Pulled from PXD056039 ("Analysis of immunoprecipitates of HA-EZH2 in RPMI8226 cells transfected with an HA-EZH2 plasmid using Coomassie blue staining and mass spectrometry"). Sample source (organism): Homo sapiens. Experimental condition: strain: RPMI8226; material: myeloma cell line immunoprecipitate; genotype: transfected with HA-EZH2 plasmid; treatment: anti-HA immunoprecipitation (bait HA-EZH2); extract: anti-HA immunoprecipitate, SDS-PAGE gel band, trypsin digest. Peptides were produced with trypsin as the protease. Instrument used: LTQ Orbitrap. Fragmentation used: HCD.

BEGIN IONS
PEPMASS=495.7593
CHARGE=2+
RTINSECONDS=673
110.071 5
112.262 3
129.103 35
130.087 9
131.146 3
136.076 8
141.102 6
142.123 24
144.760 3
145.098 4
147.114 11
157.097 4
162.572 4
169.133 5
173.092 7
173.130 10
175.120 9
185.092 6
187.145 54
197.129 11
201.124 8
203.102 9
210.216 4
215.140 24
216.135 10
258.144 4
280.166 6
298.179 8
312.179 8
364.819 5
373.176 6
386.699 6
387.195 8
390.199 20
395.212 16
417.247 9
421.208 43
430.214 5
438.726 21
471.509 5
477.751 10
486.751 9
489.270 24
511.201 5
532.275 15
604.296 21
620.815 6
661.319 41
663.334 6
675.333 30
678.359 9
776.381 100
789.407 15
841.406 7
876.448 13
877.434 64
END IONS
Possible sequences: {"ITTADVNEK": 0.99}
Modifications: none; Chemical formula: C41H71N11O17; Monoisotopic mass: 989.5029 Da; Intensity explained: 56%; Bond coverage: 7 of 8; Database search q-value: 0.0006; Source protein: NF-X1-type zinc finger protein NFXL1 (NFXL1, Q6ZNB6); Location: 751-759; Taxon: Homo sapiens; Order not fixed by the main ion series: N7-E8
What each peak is:
m/z 147.114: y1
m/z 390.199: y3
m/z 489.270: y4
m/z 604.296: y5
m/z 675.333: y6
m/z 776.381: y7
m/z 877.434: y8
m/z 215.140: b2
m/z 129.103: y1-H2O
m/z 130.087: y1-NH3
m/z 258.144: y2-H2O
m/z 373.176: y3-NH3
m/z 430.214: y8-H2O²⁺
m/z 197.129: b2-H2O
m/z 298.179: b3-H2O
m/z 187.145: a2
m/z 486.751: parent-H2O²⁺
m/z 145.098: internal TA-CO
m/z 173.092: internal TA
m/z 185.092: internal TT-H2O
m/z 203.102: internal TT